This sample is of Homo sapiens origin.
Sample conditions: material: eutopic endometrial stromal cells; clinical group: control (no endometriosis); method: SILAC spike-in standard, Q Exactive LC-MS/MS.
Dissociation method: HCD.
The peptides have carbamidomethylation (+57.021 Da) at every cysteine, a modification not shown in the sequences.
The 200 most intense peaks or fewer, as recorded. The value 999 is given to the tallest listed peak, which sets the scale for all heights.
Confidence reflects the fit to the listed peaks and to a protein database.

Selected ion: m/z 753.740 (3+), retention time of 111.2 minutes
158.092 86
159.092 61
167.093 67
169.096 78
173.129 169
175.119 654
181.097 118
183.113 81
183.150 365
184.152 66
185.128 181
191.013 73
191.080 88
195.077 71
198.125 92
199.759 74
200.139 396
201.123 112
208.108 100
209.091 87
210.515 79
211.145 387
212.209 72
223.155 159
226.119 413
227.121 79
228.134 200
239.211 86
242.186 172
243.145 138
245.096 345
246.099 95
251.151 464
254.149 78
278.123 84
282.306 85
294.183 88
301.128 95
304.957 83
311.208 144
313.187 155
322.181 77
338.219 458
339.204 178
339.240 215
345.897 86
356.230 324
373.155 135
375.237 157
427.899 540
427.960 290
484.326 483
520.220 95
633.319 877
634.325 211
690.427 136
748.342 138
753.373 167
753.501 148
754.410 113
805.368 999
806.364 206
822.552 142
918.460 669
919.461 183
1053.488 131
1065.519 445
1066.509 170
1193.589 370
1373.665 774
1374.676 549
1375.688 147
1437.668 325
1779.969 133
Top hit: KNLKPIKPM(ox)QFLGDEETVR
Chance of being right: 0.99
Mods: oxidation on M9 | Matched intensity: 71% | Bonds covered: 12 of 18 | Protein: Phosphoglycerate mutase 1 (PGAM1, P18669) | Position in protein: 222-240 | Species: Homo sapiens | Observed mass: 2258.198 Da
Annotation:
158.092 → y1-NH3
173.129 → internal TV-CO
175.119 → y1
183.113 → internal TV-H2O
183.150 → internal PI-CO
184.152 → internal PI-CO 13C
200.139 → internal NL-CO
201.123 → internal TV
211.145 → internal PI
226.119 → b2-NH3
227.121 → b2-NH3 13C
228.134 → internal NL
242.186 → internal LK
243.145 → b2
245.096 → internal PM(ox)
246.099 → internal PM(ox) 13C
338.219 → b3-H2O
339.204 → b3-NH3
339.240 → internal LKP
356.230 → b3
373.155 → internal PM(ox)Q
375.237 → y3
484.326 → b4
520.220 → internal PM(ox)QF
633.319 → y5
634.325 → y5 13C
748.342 → y6
805.368 → y7
806.364 → y7 13C
822.552 → b7
918.460 → y8
919.461 → y8 13C
1065.519 → y9
1193.589 → y10
1373.665 → y12-CH4SO
1374.676 → y12-CH4SO 13C
1375.688 → y12-CH4SO 13C2
1437.668 → y12